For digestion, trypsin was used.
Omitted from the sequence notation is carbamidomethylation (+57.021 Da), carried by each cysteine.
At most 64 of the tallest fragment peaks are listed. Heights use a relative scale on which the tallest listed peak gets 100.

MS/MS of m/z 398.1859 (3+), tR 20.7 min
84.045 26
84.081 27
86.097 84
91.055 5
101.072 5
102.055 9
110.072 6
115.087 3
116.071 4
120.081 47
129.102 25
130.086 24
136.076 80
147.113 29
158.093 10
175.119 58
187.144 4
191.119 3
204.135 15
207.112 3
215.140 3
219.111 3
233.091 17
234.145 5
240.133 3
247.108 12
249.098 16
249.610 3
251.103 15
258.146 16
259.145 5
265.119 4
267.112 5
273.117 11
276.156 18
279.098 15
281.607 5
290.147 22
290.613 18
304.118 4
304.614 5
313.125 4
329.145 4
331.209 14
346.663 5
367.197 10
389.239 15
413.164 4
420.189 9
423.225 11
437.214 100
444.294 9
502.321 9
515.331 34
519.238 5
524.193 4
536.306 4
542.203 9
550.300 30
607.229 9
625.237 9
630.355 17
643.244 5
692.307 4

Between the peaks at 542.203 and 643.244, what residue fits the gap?
A gap of 101.041 fits threonine (T), residue mass 101.048.

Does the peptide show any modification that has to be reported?
Yes, list oxidation on M3.

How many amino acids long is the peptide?
A total of 9 residues.

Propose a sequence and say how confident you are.
* EHM(+15.99)QTLFDR (0.99)

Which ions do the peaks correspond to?
175.119: y1; 290.147: y2; 437.214: y3; 219.111: y3++; 550.300: y4; 267.112: b2; 542.203: b4; 643.244: b5; 158.093: y1-NH3; 273.117: y2-NH3; 420.189: y3-NH3; 249.098: b2-H2O; 524.193: b4-H2O; 625.237: b5-H2O; 313.125: b5-H2O++; 102.055: a1; 187.144: internal-TL-CO; 215.140: internal-TL; 413.164: internal-HM(+15.99)Q; 84.045: imm(E-H2O); 86.097: imm(L/I); 101.072: imm(Q); 110.072: imm(H); 120.081: imm(F)
Likely co-fragmented peptide: YDALGVR (2+, m/z 397.21): 279.098: b2; 331.209: y3; 444.294: y4; 515.331: y5; 630.355: y6